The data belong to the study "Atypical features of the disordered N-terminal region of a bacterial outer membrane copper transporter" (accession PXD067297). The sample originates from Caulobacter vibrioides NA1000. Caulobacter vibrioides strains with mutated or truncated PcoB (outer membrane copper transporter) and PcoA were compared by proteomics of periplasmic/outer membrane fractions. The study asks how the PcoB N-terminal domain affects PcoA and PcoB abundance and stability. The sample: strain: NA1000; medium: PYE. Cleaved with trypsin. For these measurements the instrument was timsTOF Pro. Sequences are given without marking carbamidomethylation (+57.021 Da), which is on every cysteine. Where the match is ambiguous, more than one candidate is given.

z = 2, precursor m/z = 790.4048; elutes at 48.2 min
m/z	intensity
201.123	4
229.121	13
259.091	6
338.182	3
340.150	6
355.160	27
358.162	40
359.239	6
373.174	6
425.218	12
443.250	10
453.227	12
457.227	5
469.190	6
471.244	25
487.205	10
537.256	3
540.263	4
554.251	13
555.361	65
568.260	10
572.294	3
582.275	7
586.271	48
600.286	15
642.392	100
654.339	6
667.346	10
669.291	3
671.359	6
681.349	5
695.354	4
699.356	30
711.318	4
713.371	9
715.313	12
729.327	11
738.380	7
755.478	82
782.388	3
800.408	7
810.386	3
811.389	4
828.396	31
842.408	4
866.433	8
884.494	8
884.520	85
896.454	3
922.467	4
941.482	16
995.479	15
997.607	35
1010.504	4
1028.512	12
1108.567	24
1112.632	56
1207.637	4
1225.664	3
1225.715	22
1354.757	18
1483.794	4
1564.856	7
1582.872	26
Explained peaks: 338.182 = y2, 425.218 = y3, 554.251 = y4, 667.346 = y5, 738.380 = y6, 866.433 = y7, 995.479 = y8, 1108.567 = y9, 1207.637 = y10, 373.174 = b4, 355.160 = b4-H2O
Match: ADVSVLEQALESYR
Probability: 90%
Not ruled out: none in contention
PTMs: none; Formula: C68H110N18O25; Calculated monoisotopic mass: 1578.7890 Da; Precursor error: +3.9 ppm; Explained intensity: 12%; Cleavages seen: 9 of 13; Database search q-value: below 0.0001; Species: Caulobacter vibrioides; Order not fixed by the main ion series: A1-S4, Y13-R14